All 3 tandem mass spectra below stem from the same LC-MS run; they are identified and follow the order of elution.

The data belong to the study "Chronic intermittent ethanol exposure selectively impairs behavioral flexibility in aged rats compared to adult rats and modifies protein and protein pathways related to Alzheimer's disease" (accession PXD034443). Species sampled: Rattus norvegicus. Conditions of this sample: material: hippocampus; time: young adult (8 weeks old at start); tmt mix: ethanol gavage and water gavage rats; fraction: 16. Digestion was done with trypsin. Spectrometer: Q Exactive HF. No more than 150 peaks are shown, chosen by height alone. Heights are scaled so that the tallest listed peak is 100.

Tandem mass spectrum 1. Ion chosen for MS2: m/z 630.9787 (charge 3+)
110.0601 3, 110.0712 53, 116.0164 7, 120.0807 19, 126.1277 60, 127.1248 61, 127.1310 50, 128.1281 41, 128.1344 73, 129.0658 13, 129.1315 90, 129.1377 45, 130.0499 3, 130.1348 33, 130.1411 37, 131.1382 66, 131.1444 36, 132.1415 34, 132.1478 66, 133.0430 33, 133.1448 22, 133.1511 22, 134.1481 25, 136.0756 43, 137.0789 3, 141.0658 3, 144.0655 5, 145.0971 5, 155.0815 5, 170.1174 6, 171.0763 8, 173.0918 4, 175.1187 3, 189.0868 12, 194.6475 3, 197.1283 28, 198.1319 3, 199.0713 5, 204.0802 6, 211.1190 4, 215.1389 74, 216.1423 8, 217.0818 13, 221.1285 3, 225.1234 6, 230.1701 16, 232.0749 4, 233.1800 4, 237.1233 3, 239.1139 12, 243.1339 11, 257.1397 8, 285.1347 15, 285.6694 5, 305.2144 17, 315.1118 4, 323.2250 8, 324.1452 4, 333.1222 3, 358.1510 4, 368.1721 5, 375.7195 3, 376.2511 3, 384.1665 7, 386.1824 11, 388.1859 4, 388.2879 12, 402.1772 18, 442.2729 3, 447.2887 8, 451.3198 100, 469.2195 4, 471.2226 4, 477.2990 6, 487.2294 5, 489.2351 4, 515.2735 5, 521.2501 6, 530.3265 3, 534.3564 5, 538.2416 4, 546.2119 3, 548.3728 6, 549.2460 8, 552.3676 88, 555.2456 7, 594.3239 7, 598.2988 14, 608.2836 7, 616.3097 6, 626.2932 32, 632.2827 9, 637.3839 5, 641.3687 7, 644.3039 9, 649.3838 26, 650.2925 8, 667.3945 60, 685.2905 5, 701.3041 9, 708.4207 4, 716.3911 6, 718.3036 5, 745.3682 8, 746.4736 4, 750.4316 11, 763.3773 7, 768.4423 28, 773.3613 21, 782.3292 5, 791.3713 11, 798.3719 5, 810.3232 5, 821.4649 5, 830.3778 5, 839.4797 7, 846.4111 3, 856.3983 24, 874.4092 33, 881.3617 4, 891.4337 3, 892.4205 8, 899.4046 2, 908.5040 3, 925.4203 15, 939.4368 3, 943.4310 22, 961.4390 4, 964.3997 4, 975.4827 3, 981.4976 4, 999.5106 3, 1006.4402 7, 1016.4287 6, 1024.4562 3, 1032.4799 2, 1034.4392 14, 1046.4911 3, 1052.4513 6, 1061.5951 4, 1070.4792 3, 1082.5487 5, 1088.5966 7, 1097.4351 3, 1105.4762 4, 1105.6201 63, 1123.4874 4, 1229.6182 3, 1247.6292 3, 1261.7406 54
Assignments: immonium H at 110.0712, immonium F at 120.0807, tag reporter at 126.1277, tag reporter at 127.1248, tag reporter at 127.1310, tag reporter at 128.1281, tag reporter at 128.1344, tag reporter at 129.1315, tag reporter at 129.1377, tag reporter at 130.1348, tag reporter at 130.1411, tag reporter at 131.1382, tag reporter at 131.1444, tag reporter at 132.1415, tag reporter at 132.1478, immonium C(cam) at 133.0430, tag reporter at 133.1448, tag reporter at 133.1511, tag reporter at 134.1481, immonium Y at 136.0756, immonium Y 13C at 137.0789, internal-AT-28 at 145.0971, internal-AT-18 at 155.0815, internal-AT at 173.0918, internal-TD-28 at 189.0868, internal-TD-18 at 199.0713, internal-C[Carbamidomethyl]A-28 at 204.0802, internal-TH-28 at 211.1190, a2 at 215.1389, a2 13C at 216.1423, internal-TD at 217.0818, b2-18 at 225.1234, internal-C[Carbamidomethyl]A at 232.0749, internal-TH at 239.1139, b2 at 243.1339, internal-HF-28 at 257.1397, internal-HF at 285.1347, tag ion at 305.2144, internal-TC[Carbamidomethyl]A-18 at 315.1118, internal-TC[Carbamidomethyl]A at 333.1222, internal-THF-18 at 368.1721, y4-18^2 at 375.7195, internal-YTH-18 at 384.1665, internal-THF at 386.1824, b3-18 at 388.1859, internal-YTH at 402.1772, y1 at 451.3198, internal-THFT at 487.2294, b4-18 at 489.2351, y2-18 at 534.3564, internal-HFTC[Carbamidomethyl] at 546.2119, internal-YTHF at 549.2460, y2 at 552.3676, a5 at 616.3097, b5-18 at 626.2932, b5 at 644.3039, y3-18 at 649.3838, y3 at 667.3945, y4-18 at 750.4316, a6 at 763.3773, y4 at 768.4423, b6-18 at 773.3613, b6 at 791.3713, y5-18 at 821.4649, y5 at 839.4797, b7-18 at 874.4092, b7 at 892.4205, y6-18 at 981.4976, y6 at 999.5106, a8 at 1024.4562, b8-18 at 1034.4392, b8 at 1052.4513, y7-18 at 1082.5487, b9-18 at 1105.4762, b9 at 1123.4874, y8-18 at 1229.6182, y8 at 1247.6292
Possible identities: {"EIYTHFTC[Carbamidomethyl]ATDTK[TMTpro]": "99%"}
Chemical formula: C77[13C]7H128N18[15N]2O27S; Order not fixed by the main ion series: E1-I2, Y3-H5

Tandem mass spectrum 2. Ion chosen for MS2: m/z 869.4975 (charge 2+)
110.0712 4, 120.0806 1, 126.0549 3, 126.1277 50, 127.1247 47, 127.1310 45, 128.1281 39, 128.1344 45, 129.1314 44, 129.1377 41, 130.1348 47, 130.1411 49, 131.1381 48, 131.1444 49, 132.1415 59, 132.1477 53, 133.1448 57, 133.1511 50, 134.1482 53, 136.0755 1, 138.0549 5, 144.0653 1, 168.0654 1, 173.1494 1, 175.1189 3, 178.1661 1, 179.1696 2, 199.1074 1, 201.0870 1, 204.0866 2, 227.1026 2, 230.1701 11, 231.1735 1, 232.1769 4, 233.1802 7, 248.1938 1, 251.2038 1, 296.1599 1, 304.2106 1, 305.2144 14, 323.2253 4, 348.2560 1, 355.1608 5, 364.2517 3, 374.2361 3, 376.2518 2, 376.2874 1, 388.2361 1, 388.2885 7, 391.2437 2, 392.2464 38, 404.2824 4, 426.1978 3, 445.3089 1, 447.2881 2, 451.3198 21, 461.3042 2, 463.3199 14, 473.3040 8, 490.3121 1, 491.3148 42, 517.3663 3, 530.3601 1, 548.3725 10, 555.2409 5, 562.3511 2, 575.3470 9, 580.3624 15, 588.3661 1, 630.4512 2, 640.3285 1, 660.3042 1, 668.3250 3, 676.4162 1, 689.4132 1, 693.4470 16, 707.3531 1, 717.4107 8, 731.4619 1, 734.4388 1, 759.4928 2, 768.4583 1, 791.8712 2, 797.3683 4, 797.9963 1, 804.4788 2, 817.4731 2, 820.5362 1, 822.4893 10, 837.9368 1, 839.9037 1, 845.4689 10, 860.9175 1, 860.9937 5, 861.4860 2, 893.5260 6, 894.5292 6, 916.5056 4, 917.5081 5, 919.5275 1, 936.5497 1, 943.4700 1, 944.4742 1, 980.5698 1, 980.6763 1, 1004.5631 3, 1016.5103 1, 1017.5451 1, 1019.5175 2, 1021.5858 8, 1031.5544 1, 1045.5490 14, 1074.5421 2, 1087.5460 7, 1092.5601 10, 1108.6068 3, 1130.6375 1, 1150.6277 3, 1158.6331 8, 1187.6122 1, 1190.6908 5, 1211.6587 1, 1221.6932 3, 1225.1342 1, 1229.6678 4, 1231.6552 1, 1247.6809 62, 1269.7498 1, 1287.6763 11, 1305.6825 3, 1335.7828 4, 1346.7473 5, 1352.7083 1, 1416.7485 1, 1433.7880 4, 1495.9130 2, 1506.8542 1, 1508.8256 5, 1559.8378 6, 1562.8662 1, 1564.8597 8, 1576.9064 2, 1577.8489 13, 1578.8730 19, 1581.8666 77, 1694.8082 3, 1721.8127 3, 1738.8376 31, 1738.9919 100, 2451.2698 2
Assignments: tag reporter at 126.1277, tag reporter at 127.1247, tag reporter at 127.1310, tag reporter at 128.1281, tag reporter at 128.1344, tag reporter at 129.1314, tag reporter at 129.1377, tag reporter at 130.1348, tag reporter at 130.1411, tag reporter at 131.1381, tag reporter at 131.1444, tag reporter at 132.1415, tag reporter at 132.1477, tag reporter at 133.1448, tag reporter at 133.1511, tag reporter at 134.1482, internal-PE-28 at 199.1074, internal-AE at 201.0870, internal-PE at 227.1026, tag ion at 305.2144, internal-PEQ at 355.1608, a1 at 364.2517, b1 at 392.2464, internal-PEQA at 426.1978, y1 at 451.3198, a2 at 463.3199, b2-18 at 473.3040, b2 at 491.3148, internal-PEQAE at 555.2409, y2-18 at 562.3511, y2 at 580.3624, b3 at 588.3661, internal-PEQAEL at 668.3250, y3-17 at 676.4162, a4 at 689.4132, y3 at 693.4470, b4 at 717.4107, y4-18 at 804.4788, a5 at 817.4731, y4 at 822.4893, b5 at 845.4689, y5 at 893.5260, y5 13C at 894.5292, b6 at 916.5056, y6-17 at 1004.5631, y6 at 1021.5858, b7 at 1045.5490, a8 at 1130.6375, y7 at 1150.6277, b8 at 1158.6331, y8-18 at 1229.6678, y8 at 1247.6809, b9 at 1287.6763, y9 at 1346.7473
Possible identities: {"[TMTpro]-SVPEQAELEK[TMTpro]": "99%"}
Chemical formula: C64[13C]14H130N14[15N]4O25; Source protein: Pericentriolar material 1 (Pcm1, A0A8I5ZUW5); Specificity: one end was not made by the enzyme; Order not fixed by the main ion series: none

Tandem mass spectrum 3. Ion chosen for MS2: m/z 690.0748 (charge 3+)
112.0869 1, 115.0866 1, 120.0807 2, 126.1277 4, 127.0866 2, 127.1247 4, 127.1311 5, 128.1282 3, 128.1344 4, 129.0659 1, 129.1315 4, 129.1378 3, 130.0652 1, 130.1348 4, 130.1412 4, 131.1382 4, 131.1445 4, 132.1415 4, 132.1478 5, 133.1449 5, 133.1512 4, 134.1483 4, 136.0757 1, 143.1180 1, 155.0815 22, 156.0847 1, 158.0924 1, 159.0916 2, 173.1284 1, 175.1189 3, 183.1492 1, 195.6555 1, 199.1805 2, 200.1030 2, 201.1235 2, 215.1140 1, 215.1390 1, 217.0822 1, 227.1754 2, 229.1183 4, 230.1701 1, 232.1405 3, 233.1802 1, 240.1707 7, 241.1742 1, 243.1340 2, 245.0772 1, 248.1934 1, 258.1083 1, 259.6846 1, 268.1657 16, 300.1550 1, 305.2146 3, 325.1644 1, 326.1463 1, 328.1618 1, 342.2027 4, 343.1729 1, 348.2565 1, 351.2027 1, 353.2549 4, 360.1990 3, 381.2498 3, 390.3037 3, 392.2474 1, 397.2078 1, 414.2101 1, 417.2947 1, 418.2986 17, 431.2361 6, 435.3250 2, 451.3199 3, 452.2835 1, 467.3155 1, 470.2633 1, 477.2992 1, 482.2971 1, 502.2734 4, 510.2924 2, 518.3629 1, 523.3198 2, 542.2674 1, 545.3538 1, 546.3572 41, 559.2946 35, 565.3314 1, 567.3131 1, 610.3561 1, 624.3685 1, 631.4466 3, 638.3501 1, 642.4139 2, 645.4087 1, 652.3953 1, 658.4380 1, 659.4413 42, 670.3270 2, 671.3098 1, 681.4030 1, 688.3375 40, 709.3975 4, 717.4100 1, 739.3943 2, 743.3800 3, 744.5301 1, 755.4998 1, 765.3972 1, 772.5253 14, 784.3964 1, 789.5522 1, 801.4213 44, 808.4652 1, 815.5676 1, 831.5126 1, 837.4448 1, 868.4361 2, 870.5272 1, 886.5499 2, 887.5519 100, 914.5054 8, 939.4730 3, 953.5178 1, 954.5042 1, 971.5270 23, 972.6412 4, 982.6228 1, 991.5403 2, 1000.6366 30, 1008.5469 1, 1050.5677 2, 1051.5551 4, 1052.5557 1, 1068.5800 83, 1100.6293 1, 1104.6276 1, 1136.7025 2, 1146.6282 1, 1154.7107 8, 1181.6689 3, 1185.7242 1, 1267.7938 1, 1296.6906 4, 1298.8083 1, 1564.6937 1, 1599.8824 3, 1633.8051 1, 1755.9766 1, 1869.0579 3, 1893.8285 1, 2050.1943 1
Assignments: immonium R-17 at 112.0869, tag reporter at 126.1277, internal-PG-28 at 127.0866, tag reporter at 127.1247, tag reporter at 127.1311, tag reporter at 128.1282, tag reporter at 128.1344, internal-GA at 129.0659, tag reporter at 129.1315, tag reporter at 129.1378, tag reporter at 130.1348, tag reporter at 130.1412, tag reporter at 131.1382, tag reporter at 131.1445, tag reporter at 132.1415, tag reporter at 132.1478, tag reporter at 133.1449, tag reporter at 133.1512, tag reporter at 134.1483, internal-PG at 155.0815, internal-PG 13C at 156.0847, y1-17 at 158.0924, y1 at 175.1189, internal-LL-28 at 199.1805, internal-AQ at 200.1030, internal-LD-28 at 201.1235, y2-17 at 215.1140, internal-IE-28 at 215.1390, internal-LL at 227.1754, internal-LD at 229.1183, y2 at 232.1405, internal-IE at 243.1340, internal-EGA at 258.1083, internal-LPG at 268.1657, internal-IEG at 300.1550, tag ion at 305.2146, internal-GAAQ at 328.1618, internal-LLD at 342.2027, y3-17 at 343.1729, y3 at 360.1990, internal-LPGI at 381.2498, a1 at 390.3037, y4-17 at 414.2101, b1 at 418.2986, y4 at 431.2361, internal-QLLD at 470.2633, y5 at 502.2734, internal-PGIIE at 510.2924, a2 at 518.3629, y6-17 at 542.2674, b2 at 546.3572, y6 at 559.2946, internal-PGIIEG at 567.3131, a3 at 631.4466, b3-17 at 642.4139, b3 at 659.4413, y7-18 at 670.3270, y7-17 at 671.3098, y7 at 688.3375, a4 at 744.5301, b4-17 at 755.4998, b4 at 772.5253, y8-17 at 784.3964, y8 at 801.4213, b5-17 at 870.5272, b5 at 887.5519, y9 at 914.5054, y10-18 at 953.5178, y10-17 at 954.5042, y10 at 971.5270, a6 at 972.6412, b6-18 at 982.6228, b6 at 1000.6366, y11-18 at 1050.5677, y11-17 at 1051.5551, y11-17 13C at 1052.5557, y11 at 1068.5800, b8-18 at 1136.7025, b8 at 1154.7107, y12 at 1181.6689, b9 at 1267.7938, y13 at 1296.6906
Possible identities: {"[TMTpro]-IQLLDLPGIIEGAAQGR": "99%"}
Chemical formula: C86[13C]7H159N23[15N]2O27; Source protein: Developmentally-regulated GTP-binding protein 2 (Drg2, A6HF46); Specificity: one end was not made by the enzyme; Order not fixed by the main ion series: none